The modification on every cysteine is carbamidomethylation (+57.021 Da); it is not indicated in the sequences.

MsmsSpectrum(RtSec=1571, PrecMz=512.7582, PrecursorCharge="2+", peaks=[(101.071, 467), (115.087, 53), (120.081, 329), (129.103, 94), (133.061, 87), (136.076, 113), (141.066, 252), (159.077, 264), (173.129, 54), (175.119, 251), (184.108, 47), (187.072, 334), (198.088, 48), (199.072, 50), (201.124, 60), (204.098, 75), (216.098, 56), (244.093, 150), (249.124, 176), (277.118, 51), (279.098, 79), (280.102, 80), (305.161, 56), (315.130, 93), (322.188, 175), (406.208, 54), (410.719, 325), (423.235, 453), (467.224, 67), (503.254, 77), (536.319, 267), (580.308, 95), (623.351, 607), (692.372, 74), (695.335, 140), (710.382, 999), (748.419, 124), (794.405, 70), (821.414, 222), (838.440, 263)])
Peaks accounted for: 175.12 is y1 +R, 322.19 is y2 +F, 423.24 is y3 +T, 536.32 is y4 +L, 623.35 is y5 +S, 710.38 is y6 +S, 838.44 is y7 +Q, 187.07 is b2 +AD, 315.13 is b3 +Q, 305.16 is y2-NH3, 406.21 is y3-NH3, 692.37 is y6-H2O, 821.41 is y7-NH3, 410.72 is y7-H2O^2, 159.08 is a2, 173.13 is int SL-CO, 198.09 is int QS-H2O, 201.12 is int SL, 216.10 is int QS, 244.09 is int DQ, 249.12 is int TF, 101.07 is immonium Q, 120.08 is immonium F
Interpretation: ADQSSLTFR
Confidence: 99%
Runners-up: none close
Modifications: none | Molecular formula: C43H69N13O16 | Calculated mass: 1023.4985 Da | Intensity explained: 79% | Backbone bonds with an ion: 7 of 8 | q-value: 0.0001 | Neutral mass: 1023.502 Da

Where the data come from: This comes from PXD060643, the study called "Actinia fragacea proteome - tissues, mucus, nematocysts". The sample comes from Actinia fragacea. Sample details: extract: SDT buffer protein extract, trypsin digest. enzyme=trypsin. Run on Q Exactive HF, fragmented with HCD.